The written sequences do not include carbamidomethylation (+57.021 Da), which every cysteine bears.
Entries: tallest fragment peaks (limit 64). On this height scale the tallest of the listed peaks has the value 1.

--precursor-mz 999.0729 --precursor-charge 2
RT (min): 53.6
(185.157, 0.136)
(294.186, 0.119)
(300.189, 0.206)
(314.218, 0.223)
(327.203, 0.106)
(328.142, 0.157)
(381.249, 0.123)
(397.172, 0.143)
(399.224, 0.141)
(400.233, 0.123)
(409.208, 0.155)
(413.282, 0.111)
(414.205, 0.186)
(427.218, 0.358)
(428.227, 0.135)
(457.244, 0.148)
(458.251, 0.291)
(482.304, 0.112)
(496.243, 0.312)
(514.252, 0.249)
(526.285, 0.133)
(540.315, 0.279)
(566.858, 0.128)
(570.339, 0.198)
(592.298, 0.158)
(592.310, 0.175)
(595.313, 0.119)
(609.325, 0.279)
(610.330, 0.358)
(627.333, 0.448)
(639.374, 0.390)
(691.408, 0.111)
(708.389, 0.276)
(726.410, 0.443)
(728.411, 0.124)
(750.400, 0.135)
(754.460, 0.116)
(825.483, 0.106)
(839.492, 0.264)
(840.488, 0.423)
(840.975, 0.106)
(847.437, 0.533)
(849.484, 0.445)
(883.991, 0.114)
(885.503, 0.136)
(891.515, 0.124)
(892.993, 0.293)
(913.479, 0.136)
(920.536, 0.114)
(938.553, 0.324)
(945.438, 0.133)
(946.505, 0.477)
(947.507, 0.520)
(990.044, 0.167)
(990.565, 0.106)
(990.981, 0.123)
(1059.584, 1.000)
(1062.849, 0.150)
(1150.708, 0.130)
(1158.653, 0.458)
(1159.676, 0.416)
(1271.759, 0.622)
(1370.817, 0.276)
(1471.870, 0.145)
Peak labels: 294.186 (y2), 457.244 (y3), 570.339 (y4), 847.437 (y6), 946.505 (y7), 1059.584 (y8), 1158.653 (y9), 1271.759 (y10), 1370.817 (y11), 1471.870 (y12), 849.484 (y14^2+), 892.993 (y15^2+), 300.189 (b3), 526.285 (b5), 627.333 (b6), 726.410 (b7), 839.492 (b8), 938.553 (b9), 1150.708 (b11), 840.488 (y14-H2O^2+), 840.975 (y14-NH3^2+), 883.991 (y15-H2O^2+), 609.325 (b6-H2O), 708.389 (b7-H2O), 920.536 (b9-H2O), 990.565 (prec-NH3^2+), 327.203 (int LVN), 427.218 (int LSPE), 639.374 (int PETVLV), 947.507 (y7 13C)
Proposed peptide: VLSPETVLVLVNYIYFK, confident, 99%
PTMs: none; Elemental formula: C98H153N19O25; Theoretical neutral mass: 1996.1285 Da; Share of listed intensity explained: 62%; Cleavages seen: 12 of 16; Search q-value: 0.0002; Protein's organism: Ovis aries; Residues whose order the peaks leave open: V1-L2, P4-E5, N12-Y13, F16-K17

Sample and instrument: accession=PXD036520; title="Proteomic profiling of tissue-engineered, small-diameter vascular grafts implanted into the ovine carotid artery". The sample comes from Ovis aries. Protease: trypsin. Instrument | timsTOF Pro.